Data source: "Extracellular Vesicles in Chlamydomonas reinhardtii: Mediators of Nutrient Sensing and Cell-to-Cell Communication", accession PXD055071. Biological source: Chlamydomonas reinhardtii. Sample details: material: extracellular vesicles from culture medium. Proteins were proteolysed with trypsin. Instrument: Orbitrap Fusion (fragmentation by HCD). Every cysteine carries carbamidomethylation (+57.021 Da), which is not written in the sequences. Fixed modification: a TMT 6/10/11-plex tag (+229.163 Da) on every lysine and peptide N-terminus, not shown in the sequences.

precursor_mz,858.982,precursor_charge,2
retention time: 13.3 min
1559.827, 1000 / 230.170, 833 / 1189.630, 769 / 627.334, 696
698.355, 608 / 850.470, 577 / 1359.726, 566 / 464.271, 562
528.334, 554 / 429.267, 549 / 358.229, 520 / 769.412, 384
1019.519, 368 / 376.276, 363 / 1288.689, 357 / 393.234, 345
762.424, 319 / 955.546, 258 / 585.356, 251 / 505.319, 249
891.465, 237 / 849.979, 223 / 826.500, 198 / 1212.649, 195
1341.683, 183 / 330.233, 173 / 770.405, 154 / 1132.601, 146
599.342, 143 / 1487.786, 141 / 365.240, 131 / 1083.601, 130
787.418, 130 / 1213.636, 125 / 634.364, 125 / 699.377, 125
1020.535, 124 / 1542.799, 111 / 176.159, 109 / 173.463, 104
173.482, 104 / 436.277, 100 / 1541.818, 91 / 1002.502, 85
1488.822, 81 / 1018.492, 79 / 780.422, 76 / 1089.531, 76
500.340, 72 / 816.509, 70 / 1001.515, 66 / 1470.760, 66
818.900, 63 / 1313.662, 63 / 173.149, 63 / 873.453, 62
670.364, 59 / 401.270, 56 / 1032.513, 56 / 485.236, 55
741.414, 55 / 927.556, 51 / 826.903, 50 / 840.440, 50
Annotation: tag ion (230.170); a1 (330.233); b1 (358.229); y1 (376.276); a2 (401.270); b2 (429.267); a3 (500.340); y2 (505.319); b3 (528.334); b4 (585.356); y3 (634.364); y4 (762.424); b6 (826.500); parent-H2O++ (849.979); parent-NH3++ (850.470); y5-H2O (873.453); y5 (891.465); b7 (955.546); y6-H2O (1001.515); y6-NH3 (1002.502); y6 (1019.519); b8 (1083.601); y7 (1132.601); y8 (1189.630); b9 (1212.649); y9 (1288.689); b10 (1341.683); y10 (1359.726)
Interpretation: QAVGLQEQEEK
Match confidence: 99%
Mods: only the fixed ones
Formula: C68[13C]8H127N17[15N]2O25
Calculated monoisotopic mass: 1715.9460 Da
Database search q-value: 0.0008